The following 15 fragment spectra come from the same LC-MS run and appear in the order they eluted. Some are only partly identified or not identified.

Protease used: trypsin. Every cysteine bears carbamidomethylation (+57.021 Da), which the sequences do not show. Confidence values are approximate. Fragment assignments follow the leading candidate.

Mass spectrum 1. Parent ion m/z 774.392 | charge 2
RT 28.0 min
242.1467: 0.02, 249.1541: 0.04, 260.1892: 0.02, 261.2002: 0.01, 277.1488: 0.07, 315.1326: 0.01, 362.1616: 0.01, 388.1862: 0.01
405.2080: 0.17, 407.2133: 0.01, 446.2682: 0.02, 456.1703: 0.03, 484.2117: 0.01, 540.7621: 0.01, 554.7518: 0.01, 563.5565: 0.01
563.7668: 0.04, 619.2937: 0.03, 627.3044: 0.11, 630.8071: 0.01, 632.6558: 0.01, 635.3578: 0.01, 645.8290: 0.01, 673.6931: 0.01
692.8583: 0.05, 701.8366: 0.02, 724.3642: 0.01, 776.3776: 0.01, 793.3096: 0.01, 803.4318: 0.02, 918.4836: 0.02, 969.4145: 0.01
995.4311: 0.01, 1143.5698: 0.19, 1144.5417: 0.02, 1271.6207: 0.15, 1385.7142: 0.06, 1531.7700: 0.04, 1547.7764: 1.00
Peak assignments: y2+ +LK = 260.1892, y3+ +W = 446.2682, y6+ +DNK = 803.4318, y9+ +PEN = 1143.5698, y10+ +Q = 1271.6207, y11++ +L = 692.8583, b2+ +YL = 277.1488, b3+ +Q = 405.2080, y9-NH3++ = 563.7668, y10-H2O++ = 627.3044, b3-NH3+ = 388.1862, a2+ = 249.1541, precursor+ = 1547.7764, internal-PEND = 456.1703
Candidates:
- YLQPENDNKWLK [fairly confident, 90%]

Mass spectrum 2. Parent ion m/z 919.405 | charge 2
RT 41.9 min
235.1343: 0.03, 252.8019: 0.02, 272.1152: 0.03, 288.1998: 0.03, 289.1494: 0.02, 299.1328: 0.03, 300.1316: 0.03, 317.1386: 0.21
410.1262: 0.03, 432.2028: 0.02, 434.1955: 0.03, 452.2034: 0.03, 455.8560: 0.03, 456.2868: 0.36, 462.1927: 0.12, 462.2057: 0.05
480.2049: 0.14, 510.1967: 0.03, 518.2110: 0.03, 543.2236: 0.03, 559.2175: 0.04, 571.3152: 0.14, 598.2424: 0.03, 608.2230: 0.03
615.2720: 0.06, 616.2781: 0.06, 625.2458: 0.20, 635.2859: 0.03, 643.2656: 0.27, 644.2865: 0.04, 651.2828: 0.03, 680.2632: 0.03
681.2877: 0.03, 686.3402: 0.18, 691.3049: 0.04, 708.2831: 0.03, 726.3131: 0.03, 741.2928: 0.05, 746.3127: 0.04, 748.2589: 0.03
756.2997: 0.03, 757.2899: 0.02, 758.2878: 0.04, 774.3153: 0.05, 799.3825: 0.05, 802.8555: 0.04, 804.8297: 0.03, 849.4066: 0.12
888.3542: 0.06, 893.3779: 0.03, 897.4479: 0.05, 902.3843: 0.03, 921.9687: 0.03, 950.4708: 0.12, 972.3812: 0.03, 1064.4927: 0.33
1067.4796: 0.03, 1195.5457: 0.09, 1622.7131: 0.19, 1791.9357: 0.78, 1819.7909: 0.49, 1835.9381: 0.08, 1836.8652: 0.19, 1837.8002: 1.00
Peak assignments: y2+ +IR = 288.1998, y4+ +PA = 456.2868, y5+ +D = 571.3152, y6+ +D = 686.3402, y7+ +Y = 849.4066, y8+ +T = 950.4708, y9+ +N = 1064.4927, y10+ +M = 1195.5457, y13+ +TYY = 1622.7131, b3+ +TNT = 317.1386, b4+ +Y = 480.2049, b5+ +Y = 643.2656, b6+ +M = 774.3153, b7+ +N = 888.3542, y13-H2O++ = 802.8555, b3-H2O+ = 299.1328, b4-H2O+ = 462.1927, b5-H2O+ = 625.2458, b6-H2O+ = 756.2997, b6-NH3+ = 757.2899, b8-NH3+ = 972.3812, a3+ = 289.1494, a5+ = 615.2720, a6+ = 746.3127, precursor+ = 1837.8002, internal-YMNT = 510.1967, internal-TYYM = 559.2175
Candidates:
- TNTYYMNTYDDPAIR [confident, 99%]

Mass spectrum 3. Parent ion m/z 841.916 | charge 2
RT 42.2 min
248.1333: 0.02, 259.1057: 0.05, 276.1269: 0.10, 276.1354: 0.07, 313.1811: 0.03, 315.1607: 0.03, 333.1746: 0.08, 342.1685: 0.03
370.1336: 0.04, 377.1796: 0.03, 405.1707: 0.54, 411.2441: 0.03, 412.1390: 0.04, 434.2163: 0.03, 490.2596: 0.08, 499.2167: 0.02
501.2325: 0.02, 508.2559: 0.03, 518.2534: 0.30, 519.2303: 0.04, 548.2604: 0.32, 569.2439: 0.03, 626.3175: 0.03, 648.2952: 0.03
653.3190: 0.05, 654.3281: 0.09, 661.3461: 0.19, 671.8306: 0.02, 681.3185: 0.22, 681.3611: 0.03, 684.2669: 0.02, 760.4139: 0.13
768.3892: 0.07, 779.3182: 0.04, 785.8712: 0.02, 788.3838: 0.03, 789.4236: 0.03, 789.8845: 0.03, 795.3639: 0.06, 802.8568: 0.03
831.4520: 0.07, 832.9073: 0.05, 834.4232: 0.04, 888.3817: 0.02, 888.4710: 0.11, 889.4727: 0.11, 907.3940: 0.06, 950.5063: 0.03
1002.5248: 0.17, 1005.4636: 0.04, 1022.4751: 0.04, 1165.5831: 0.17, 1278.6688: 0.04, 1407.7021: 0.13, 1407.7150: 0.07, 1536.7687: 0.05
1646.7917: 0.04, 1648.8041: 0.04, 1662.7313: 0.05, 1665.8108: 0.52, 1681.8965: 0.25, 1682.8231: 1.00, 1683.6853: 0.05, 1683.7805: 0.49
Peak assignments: y3+ +GEK = 333.1746, y4+ +T = 434.2163, y5+ +N = 548.2604, y6+ +I = 661.3461, y7+ +V = 760.4139, y8+ +A = 831.4520, y9+ +G = 888.4710, y10+ +N = 1002.5248, y11+ +Y = 1165.5831, y12+ +L = 1278.6688, y13+ +E = 1407.7150, y14++ +Q = 768.3892, b2+ +FQ = 276.1354, b3+ +E = 405.1707, b4+ +L = 518.2534, b5+ +Y = 681.3185, b6+ +N = 795.3639, b9+ +GAV = 1022.4751, b13+ = 1407.7021, y3-H2O+ = 315.1607, b2-NH3+ = 259.1057, b4-NH3+ = 501.2325, b9-NH3+ = 1005.4636, a2+ = 248.1333, a3+ = 377.1796, a4+ = 490.2596, precursor-H2O++ = 832.9073, precursor+ = 1682.8231, y9+ isotope = 889.4727
Candidates:
- FQELYNGAVINTGEK [confident, 99%]

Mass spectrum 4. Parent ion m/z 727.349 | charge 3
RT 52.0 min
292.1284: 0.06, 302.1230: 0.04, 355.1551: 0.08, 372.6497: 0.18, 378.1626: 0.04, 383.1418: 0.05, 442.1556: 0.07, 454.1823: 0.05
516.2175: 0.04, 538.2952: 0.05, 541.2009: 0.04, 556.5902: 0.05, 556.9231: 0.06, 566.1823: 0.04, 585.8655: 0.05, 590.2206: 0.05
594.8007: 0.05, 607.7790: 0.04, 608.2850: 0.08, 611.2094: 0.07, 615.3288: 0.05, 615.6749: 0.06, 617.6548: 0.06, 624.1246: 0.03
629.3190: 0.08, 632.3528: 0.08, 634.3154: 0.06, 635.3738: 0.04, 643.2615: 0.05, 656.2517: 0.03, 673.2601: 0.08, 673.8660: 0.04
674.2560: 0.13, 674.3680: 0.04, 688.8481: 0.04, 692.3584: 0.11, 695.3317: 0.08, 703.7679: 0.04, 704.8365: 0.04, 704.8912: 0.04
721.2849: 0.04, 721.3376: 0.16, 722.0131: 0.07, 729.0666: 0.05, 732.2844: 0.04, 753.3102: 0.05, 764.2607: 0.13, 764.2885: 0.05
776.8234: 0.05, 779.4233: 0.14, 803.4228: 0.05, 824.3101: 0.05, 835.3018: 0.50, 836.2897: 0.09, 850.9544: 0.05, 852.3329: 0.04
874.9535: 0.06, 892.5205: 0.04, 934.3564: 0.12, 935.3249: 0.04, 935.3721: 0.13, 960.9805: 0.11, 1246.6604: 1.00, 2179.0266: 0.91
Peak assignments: y5+ = 632.3528, y6+ +F = 779.4233, y7+ +L = 892.5205, y10+ +PQE = 1246.6604, b6+ = 764.2607, b7+ +A = 835.3018, b8+ +V = 934.3564, b9++ +P = 516.2175, y5-NH3+ = 615.3288, precursor-H2O+++ = 721.3376
Candidates:
- HSYESCAVPQELFDEIKK [fairly confident, 90%]

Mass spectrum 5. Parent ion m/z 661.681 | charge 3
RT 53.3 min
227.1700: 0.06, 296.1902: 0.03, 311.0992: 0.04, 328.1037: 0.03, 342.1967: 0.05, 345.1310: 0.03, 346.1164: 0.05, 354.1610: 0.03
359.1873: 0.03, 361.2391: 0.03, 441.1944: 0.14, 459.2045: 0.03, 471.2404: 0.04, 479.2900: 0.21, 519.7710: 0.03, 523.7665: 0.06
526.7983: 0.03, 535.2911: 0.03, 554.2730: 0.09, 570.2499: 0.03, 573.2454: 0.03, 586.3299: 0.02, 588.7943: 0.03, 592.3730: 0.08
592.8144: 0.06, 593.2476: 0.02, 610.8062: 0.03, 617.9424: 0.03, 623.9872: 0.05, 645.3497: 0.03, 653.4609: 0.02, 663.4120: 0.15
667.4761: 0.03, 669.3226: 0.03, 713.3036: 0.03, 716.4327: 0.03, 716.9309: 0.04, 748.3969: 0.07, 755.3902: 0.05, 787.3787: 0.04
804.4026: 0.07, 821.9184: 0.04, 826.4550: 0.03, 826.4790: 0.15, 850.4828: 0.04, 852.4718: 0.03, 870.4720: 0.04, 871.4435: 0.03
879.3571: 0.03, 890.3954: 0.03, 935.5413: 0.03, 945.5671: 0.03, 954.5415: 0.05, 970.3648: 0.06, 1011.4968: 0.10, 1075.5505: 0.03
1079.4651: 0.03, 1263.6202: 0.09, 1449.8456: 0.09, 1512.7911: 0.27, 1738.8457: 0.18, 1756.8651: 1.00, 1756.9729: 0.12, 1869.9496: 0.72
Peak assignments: y4+ = 479.2900, y5+ +I = 592.3730, y6+ +A = 663.4120, y7+ +Y = 826.4790, y8+ +Q = 954.5415, y10++ +TE = 592.8144, y13+ +TLN = 1512.7911, y15+ +DE = 1756.8651, y16+ +L = 1869.9496, y16+++ = 623.9872, b2+ +IL = 227.1700, b3+ +D = 342.1967, b4+ +E = 471.2404, y13-NH3++ = 748.3969, y15-H2O+ = 1738.8457, b5-H2O+ = 554.2730, b9-H2O+ = 1011.4968, internal-LDET = 459.2045
Candidates:
- ILDETLNTEQYAIGFKK [confident, 99%]

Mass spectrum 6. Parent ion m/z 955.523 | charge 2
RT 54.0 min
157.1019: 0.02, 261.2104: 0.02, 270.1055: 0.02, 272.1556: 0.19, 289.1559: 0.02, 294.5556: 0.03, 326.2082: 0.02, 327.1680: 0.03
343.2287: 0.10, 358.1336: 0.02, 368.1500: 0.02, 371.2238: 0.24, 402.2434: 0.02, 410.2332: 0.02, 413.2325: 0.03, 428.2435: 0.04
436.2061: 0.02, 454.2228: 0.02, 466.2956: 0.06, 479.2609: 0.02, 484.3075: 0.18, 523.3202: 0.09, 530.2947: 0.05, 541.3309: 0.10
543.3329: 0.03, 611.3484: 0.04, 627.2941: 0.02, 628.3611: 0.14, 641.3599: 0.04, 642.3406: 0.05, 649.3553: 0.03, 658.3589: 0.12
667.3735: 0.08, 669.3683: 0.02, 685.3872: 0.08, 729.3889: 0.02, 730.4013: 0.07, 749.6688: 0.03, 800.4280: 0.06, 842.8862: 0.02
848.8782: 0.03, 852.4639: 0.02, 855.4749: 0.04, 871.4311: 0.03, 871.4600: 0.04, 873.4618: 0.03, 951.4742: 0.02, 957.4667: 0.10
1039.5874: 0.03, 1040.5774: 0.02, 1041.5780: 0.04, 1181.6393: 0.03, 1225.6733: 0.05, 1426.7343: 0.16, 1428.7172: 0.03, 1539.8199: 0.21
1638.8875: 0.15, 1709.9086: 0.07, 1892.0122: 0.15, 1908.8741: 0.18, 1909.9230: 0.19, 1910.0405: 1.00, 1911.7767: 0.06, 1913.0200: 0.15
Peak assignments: y2+ +NR = 289.1559, y3+ +L = 402.2434, y4+ +Q = 530.2947, y5+ +Q = 658.3589, y6+ +A = 729.3889, y7+ +A = 800.4280, y8+ +A = 871.4600, y10+ +GL = 1041.5780, y12+ +PS = 1225.6733, y15+ +GSG = 1426.7343, y16+ +I = 1539.8199, y17+ +V = 1638.8875, y18+ +A = 1709.9086, y18++ = 855.4749, b3+ +SIA = 272.1556, b4+ +V = 371.2238, b5+ +I = 484.3075, b6+ +G = 541.3309, b7+ +S = 628.3611, b8+ +G = 685.3872, b12+ = 1039.5874, b14+ +AA = 1181.6393, b5-H2O+ = 466.2956, b6-H2O+ = 523.3202, b8-H2O+ = 667.3735, precursor+ = 1910.0405
Candidates:
- SIAVIGSGPSGLAAAQQLNR [confident, 99%]

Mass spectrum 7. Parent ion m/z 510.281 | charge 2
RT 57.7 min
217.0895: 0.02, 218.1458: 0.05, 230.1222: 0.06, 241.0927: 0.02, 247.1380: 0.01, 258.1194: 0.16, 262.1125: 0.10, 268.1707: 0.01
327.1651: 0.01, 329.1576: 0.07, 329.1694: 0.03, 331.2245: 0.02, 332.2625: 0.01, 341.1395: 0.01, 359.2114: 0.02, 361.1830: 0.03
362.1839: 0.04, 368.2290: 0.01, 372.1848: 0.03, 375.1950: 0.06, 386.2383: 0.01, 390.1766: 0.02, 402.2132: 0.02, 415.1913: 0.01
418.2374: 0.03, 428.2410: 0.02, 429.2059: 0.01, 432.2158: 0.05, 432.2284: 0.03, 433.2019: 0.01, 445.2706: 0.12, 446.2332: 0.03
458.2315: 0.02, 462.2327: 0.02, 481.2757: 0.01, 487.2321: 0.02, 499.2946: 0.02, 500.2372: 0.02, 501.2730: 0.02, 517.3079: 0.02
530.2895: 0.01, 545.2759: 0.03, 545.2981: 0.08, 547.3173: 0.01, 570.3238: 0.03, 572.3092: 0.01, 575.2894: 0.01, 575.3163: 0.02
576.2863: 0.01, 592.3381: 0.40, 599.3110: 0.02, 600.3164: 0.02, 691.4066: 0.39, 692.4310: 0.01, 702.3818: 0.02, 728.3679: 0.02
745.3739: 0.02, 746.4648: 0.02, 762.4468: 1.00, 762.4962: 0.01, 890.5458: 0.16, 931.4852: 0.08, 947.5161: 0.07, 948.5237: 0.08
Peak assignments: y2+ +AK = 218.1458, y3+ +L = 331.2245, y4+ +N = 445.2706, y5+ +F = 592.3381, y6+ +V = 691.4066, y7+ +A = 762.4468, y8+ +W = 948.5237, b2+ +AW = 258.1194, b3+ +A = 329.1576, b5+ +VF = 575.2894, y4-NH3+ = 428.2410, y5-NH3+ = 575.3163, y8-NH3+ = 931.4852, a2+ = 230.1222, precursor-H2O++ = 501.2730, internal-VFN = 361.1830, internal-FNL = 375.1950, internal-AVFN = 432.2158, internal-FNLA = 446.2332
Candidates:
- AWAVFNLAK [confident, 99%]

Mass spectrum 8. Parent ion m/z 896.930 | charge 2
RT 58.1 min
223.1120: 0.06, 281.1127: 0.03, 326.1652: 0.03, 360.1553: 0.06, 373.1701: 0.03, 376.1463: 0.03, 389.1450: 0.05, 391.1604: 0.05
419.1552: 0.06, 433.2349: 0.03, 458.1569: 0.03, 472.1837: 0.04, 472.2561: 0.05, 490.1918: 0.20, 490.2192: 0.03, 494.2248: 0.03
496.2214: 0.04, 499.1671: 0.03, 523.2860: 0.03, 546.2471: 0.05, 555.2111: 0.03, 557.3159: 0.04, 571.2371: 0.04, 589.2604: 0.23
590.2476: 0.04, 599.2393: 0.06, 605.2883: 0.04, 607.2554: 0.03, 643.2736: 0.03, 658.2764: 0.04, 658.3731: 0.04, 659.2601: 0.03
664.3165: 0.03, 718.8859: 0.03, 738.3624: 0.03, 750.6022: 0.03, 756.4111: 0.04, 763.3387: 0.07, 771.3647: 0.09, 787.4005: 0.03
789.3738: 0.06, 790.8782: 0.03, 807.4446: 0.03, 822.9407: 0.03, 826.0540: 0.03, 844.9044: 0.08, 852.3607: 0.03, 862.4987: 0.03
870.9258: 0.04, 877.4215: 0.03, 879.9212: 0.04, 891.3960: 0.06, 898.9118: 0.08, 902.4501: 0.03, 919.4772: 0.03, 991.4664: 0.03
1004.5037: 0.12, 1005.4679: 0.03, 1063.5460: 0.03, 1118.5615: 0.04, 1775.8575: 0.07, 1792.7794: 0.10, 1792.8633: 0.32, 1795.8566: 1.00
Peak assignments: y7+ = 763.3387, y8+ +Q = 891.3960, b4+ = 419.1552, b5+ +A = 490.1918, b6+ +V = 589.2604, b8+ +SI = 789.3738, b9+ +L = 902.4501, y9-NH3++ = 494.2248, b5-H2O+ = 472.1837, b7-H2O+ = 658.2764, b8-H2O+ = 771.3647, a4+ = 391.1604, internal-GEMA = 389.1450
Candidates:
- TGEMAVSILQDGEDISK [fairly confident, 90%]

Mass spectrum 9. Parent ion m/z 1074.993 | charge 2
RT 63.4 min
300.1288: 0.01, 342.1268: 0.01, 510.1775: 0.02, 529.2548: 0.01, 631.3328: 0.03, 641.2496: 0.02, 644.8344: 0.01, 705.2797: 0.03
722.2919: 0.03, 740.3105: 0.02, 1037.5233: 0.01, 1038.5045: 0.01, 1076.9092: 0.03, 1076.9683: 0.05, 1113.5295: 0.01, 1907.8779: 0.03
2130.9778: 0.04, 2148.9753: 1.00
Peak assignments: y5+ = 631.3328, b3+ +NQG = 300.1288, b6+ +PED = 641.2496, b7+ +V = 740.3105, precursor+ = 2148.9753
Candidates:
- NQGPEDVCVLNYEDEVLR [tentative, 60%]

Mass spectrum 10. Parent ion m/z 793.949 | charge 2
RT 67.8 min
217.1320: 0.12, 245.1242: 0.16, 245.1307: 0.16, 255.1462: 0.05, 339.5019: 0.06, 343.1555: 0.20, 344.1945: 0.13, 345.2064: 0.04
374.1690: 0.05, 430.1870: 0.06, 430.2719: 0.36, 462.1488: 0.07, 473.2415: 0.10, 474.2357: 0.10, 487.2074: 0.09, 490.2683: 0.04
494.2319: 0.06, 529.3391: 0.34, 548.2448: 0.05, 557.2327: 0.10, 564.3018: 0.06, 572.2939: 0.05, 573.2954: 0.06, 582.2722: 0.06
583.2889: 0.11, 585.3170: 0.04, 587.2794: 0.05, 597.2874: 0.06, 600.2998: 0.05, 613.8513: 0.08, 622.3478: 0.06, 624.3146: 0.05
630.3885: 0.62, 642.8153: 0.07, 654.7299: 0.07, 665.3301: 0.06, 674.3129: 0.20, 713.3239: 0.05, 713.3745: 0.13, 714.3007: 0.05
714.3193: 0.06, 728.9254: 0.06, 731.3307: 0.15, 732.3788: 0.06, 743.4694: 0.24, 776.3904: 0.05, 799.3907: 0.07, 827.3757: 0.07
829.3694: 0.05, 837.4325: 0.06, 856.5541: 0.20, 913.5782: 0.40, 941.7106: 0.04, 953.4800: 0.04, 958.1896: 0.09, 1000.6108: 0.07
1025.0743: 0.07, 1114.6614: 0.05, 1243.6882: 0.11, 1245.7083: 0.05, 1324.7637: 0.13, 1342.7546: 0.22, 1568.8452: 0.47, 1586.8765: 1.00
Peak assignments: y4+ = 430.2719, y5+ +V = 529.3391, y6+ +T = 630.3885, y7+ +L = 743.4694, y8+ +L = 856.5541, y9+ +G = 913.5782, y10+ +S = 1000.6108, y11+ +N = 1114.6614, y12+ +E = 1243.6882, y12++ = 622.3478, y13+ +V = 1342.7546, b2+ +MI = 245.1307, b3+ +V = 344.1945, b4+ +E = 473.2415, b5+ +N = 587.2794, b6+ +S = 674.3129, b7+ +G = 731.3307, y13-H2O+ = 1324.7637, b7-H2O+ = 713.3239, b7-NH3+ = 714.3007, b8-NH3+ = 827.3757, a2+ = 217.1320, precursor+ = 1586.8765, internal-VEN = 343.1555, internal-VENS = 430.1870
Candidates:
- MIVENSGLLTVAALR [confident, 99%]

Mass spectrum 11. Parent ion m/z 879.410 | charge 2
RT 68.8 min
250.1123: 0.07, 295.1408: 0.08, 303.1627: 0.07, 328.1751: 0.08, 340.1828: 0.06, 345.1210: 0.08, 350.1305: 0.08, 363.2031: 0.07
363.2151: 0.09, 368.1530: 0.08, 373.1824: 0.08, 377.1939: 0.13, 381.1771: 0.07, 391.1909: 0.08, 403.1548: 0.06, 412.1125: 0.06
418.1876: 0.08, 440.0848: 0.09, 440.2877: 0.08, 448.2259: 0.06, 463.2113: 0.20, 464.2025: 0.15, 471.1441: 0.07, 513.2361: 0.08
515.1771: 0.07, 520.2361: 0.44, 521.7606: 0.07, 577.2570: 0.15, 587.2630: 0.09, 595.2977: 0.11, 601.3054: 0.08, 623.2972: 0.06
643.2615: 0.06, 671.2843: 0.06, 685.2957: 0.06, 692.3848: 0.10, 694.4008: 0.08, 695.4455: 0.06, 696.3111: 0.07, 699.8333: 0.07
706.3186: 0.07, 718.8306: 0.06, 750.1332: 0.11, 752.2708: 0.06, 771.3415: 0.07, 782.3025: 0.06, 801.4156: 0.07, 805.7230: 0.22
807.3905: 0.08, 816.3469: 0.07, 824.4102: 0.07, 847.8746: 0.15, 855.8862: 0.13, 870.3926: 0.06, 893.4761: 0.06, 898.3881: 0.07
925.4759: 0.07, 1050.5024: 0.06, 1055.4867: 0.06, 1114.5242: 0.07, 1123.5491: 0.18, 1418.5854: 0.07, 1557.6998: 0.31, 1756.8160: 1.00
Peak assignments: y3+ +MAR = 377.1939, y4+ +A = 448.2259, y5+ +F = 595.2977, y13+ = 1557.6998, b4+ = 463.2113, b5+ +N = 577.2570, b7-H2O+ = 816.3469, precursor-H2O++ = 870.3926
Candidates:
- LSFDNQEDTLFAMAR [fairly confident, 90%]

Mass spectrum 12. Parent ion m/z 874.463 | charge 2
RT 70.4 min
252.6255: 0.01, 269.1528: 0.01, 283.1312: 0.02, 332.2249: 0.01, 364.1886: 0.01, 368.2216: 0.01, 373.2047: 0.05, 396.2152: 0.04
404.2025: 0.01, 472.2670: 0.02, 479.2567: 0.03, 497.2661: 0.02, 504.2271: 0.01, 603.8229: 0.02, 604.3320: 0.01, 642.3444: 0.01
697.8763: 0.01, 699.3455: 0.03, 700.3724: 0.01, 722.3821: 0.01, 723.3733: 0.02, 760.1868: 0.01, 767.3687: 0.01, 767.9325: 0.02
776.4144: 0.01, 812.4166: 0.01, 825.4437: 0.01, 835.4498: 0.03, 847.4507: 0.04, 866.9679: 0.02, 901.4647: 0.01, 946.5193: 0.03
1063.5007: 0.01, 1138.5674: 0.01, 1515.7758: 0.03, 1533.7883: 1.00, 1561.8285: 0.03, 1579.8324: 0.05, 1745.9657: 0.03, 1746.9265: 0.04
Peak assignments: y3+ +PEK = 373.2047, y4+ +V = 472.2670, y7+ +ISY = 835.4498, y10+ +TAM = 1138.5674, y14+ = 1533.7883, b5+ = 497.2661, y14-H2O+ = 1515.7758, b5-H2O+ = 479.2567
Candidates:
- TIPQGITAMISYVPEK [fairly confident, 90%]

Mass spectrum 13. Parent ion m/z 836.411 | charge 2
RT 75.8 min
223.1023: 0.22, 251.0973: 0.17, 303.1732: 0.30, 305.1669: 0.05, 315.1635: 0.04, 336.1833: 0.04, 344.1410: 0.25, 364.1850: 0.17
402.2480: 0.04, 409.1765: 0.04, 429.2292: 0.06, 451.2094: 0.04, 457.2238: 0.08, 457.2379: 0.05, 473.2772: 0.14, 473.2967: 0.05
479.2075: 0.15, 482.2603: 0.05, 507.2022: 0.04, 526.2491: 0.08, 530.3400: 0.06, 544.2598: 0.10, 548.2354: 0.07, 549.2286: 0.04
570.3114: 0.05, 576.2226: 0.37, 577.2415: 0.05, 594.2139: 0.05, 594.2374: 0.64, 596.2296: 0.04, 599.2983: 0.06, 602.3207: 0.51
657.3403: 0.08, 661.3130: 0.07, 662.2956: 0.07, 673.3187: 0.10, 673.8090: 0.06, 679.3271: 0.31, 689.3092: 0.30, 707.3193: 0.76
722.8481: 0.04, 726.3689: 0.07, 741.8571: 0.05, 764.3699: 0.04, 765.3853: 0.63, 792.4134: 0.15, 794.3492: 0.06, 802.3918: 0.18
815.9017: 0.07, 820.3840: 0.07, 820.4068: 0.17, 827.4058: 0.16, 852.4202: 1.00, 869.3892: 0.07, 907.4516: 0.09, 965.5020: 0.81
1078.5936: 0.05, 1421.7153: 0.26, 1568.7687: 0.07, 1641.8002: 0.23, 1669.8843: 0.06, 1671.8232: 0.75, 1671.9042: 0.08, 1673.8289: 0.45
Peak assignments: y3+ +GAR = 303.1732, y4+ +V = 402.2480, y5+ +A = 473.2772, y6+ +E = 602.3207, y7+ +Y = 765.3853, y8+ +S = 852.4202, y9+ +L = 965.5020, y10+ +I = 1078.5936, y13+ +LDD = 1421.7153, b3+ +SYL = 364.1850, b4+ +D = 479.2075, b5+ +D = 594.2374, b6+ +I = 707.3193, b7+ +L = 820.4068, b8+ +S = 907.4516, b5-H2O+ = 576.2226, b6-H2O+ = 689.3092, b7-H2O+ = 802.3918, a6+ = 679.3271, a7+ = 792.4134, precursor-H2O++ = 827.4058, precursor+ = 1671.8232, internal-LDD = 344.1410, internal-DILS = 429.2292, internal-LDDI = 457.2238, internal-YLDD = 507.2022
Candidates:
- SYLDDILSYEAVGAR [confident, 99%]

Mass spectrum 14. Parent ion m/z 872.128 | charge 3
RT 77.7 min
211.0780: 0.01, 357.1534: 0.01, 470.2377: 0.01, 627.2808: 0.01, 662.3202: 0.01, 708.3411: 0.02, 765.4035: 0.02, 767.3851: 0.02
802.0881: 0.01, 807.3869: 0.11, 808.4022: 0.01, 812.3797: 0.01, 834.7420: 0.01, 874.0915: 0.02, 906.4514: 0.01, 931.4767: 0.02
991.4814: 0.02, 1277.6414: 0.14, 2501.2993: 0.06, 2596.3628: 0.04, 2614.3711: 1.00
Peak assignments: y14++ = 765.4035, y17++ +NAF = 931.4767, y22+++ = 802.0881, y23+ +P = 2501.2993, b4+ = 470.2377, precursor+ = 2614.3711
Candidates:
- LPCVVAINAFPTDTKAELDLVEAK [tentative, 60%]

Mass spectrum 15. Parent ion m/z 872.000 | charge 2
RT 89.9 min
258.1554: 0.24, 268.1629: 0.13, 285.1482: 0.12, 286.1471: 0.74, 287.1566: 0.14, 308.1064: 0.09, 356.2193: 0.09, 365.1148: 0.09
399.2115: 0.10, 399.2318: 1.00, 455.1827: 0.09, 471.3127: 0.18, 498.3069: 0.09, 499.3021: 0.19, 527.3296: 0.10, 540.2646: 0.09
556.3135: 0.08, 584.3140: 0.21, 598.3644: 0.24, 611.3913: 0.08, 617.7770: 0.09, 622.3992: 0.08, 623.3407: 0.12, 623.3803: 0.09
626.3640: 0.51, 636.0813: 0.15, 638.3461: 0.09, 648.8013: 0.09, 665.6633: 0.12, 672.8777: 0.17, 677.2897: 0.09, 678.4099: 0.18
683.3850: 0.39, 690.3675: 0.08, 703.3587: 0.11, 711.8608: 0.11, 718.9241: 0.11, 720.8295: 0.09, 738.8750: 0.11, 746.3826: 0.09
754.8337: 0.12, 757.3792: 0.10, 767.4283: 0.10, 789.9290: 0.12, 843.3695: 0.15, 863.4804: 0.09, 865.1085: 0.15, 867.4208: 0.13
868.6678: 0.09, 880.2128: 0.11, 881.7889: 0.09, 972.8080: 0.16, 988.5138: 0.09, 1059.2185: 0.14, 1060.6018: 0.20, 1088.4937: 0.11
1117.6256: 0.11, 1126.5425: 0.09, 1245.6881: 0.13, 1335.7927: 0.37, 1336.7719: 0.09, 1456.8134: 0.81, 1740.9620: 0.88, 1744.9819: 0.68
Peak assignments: y6+ = 678.4099, y10+ = 1060.6018, y11+ +G = 1117.6256, y13+ +GA = 1245.6881, y13++ = 623.3407, y14++ +V = 672.8777, b3+ +VWL = 399.2318, b4+ +V = 498.3069, b6+ +GA = 626.3640, b7+ +G = 683.3850, a2+ = 258.1554, precursor-NH3++ = 863.4804
Candidates:
- VWLVGAGPGDIGLFTLK [fairly confident, 90%]